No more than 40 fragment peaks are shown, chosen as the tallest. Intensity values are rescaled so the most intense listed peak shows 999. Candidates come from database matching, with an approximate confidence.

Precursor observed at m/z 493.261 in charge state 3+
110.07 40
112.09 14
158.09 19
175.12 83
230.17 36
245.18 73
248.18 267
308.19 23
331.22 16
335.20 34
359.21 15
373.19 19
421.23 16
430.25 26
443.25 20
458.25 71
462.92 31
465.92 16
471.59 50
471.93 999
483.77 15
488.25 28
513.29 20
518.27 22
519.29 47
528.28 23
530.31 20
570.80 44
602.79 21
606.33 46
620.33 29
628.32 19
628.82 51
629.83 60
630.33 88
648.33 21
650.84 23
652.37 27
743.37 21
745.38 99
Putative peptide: (tmt)-EAM(ox)RPEGTSVR
Posterior probability: 99%
Also possible: -
PTMs: a TMT 6/10/11-plex tag on the N-terminus and oxidation on M3
Calculated mass: 1476.7558 Da
Matched intensity: 59%
Bonds covered: 7 of 10
From protein: Ribosome biogenesis regulatory protein homolog (HT_0057260, G0SCH6)
Species: Chaetomium thermophilum
Precursor neutral mass: 1476.761 Da
Residues whose order the peaks leave open: M3-R4, G7-S9
Matched peaks: imm R-NH3 = 112.09 | y1-NH3 = 158.09 | y1 = 175.12 | intact tag = 230.17 | a1 = 331.22 | b1 = 359.21 | y7 2+ = 373.19 | b2 = 430.25 | precursor-CH4SO 3+ = 471.93 | b3-CH4SO = 513.29 | y5 = 519.29 | b9 2+ = 602.79 | y6-H2O = 630.33 | y6 = 648.33 | y7 = 745.38

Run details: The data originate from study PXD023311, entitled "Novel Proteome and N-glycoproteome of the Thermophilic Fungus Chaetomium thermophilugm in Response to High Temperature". Material from Thermochaetoides thermophila was analysed. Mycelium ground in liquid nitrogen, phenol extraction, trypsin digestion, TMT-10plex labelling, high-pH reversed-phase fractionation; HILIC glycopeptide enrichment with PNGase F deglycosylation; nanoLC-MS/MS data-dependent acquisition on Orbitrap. Proteins were cut into peptides with trypsin. Instrument and fragmentation method: Q Exactive Plus, HCD.